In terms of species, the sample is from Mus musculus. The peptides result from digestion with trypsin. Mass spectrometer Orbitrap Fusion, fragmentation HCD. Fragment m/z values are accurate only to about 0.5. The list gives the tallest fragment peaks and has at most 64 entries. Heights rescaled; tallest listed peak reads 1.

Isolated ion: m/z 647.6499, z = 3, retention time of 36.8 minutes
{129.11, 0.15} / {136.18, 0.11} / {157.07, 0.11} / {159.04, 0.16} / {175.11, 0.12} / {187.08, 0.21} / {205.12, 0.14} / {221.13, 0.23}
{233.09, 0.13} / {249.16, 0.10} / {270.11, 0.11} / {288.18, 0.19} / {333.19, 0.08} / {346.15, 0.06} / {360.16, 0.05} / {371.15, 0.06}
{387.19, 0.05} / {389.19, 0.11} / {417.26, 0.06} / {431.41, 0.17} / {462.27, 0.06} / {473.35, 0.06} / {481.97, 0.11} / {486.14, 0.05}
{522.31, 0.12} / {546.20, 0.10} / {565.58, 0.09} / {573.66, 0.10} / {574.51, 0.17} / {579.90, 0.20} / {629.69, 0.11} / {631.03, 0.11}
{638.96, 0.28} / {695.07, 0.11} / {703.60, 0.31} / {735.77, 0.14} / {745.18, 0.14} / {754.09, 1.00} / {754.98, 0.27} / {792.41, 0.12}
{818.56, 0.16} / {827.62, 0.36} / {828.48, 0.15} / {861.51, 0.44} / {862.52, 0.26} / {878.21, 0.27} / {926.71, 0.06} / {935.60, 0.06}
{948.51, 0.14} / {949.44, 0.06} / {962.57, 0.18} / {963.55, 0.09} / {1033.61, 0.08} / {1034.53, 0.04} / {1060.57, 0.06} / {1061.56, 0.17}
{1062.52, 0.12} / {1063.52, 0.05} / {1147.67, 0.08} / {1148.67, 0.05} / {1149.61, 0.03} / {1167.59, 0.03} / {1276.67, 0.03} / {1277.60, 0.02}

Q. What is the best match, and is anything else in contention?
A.
1) ADTFTEENATPNKSLFR [very high]

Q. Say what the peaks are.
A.
m/z 157.07: y1-H2O
m/z 159.04: a2
m/z 175.11: y1
m/z 187.08: b2
m/z 270.11: b3-H2O
m/z 288.18: b3
m/z 333.19: b6++
m/z 431.41: y7++
m/z 481.97: y8++
m/z 522.31: y4
m/z 574.51: y10++
m/z 638.96: y11++
m/z 703.60: y12++
m/z 754.09: y13++ or b14++
m/z 818.56: y14-H2O++
m/z 827.62: y14++
m/z 861.51: y7
m/z 862.52: y7 isotope
m/z 878.21: y15++
m/z 926.71: y16-H2O++
m/z 935.60: y16++
m/z 962.57: y8
m/z 963.55: y8 isotope
m/z 1033.61: y9
m/z 1034.53: y9 isotope
m/z 1147.67: y10
m/z 1148.67: y10 isotope
m/z 1276.67: y11
m/z 1277.60: y11 isotope

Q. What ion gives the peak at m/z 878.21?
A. m/z 878.21 = y15++; the last 15 residues (TFTEENATPNKSLFR), charge 2+.

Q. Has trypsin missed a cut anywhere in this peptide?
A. 1: after K13.

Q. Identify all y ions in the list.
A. y1, y4, y7, y8, y9, y10, y11, y12, y14, y15 and y16.